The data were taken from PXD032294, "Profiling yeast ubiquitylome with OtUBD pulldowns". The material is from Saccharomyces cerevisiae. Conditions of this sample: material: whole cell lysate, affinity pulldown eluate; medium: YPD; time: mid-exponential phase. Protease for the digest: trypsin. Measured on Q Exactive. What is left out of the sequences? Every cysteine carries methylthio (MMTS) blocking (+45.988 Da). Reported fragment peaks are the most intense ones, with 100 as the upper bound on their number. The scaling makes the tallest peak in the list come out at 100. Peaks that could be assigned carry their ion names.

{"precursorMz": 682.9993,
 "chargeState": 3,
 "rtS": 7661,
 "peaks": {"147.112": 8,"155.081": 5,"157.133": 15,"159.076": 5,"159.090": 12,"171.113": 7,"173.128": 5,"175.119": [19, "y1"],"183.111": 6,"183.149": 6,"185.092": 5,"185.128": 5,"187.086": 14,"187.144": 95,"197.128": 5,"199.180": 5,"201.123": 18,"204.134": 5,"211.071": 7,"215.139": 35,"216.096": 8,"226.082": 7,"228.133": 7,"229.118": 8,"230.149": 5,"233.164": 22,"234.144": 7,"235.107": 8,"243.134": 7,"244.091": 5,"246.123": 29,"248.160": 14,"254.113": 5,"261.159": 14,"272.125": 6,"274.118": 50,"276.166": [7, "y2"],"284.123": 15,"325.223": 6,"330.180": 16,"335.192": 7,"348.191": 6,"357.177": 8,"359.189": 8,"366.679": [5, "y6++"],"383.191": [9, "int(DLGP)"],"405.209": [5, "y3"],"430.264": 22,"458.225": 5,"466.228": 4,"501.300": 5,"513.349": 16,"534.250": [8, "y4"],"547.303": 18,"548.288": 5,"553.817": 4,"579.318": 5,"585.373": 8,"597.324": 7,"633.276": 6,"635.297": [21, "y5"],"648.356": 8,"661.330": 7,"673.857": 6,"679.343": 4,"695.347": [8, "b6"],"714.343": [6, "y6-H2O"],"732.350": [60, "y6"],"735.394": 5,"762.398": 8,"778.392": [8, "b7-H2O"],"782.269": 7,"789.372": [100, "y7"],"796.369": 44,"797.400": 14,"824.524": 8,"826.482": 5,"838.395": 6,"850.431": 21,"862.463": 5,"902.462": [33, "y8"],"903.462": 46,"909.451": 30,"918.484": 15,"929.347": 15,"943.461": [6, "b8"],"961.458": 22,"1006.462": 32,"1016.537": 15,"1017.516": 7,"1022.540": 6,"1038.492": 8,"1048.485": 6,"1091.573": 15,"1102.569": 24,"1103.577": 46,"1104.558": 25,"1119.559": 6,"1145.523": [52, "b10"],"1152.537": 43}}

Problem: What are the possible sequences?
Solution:
* KGTNFFTFSDLGPTEETR (prob. 99%)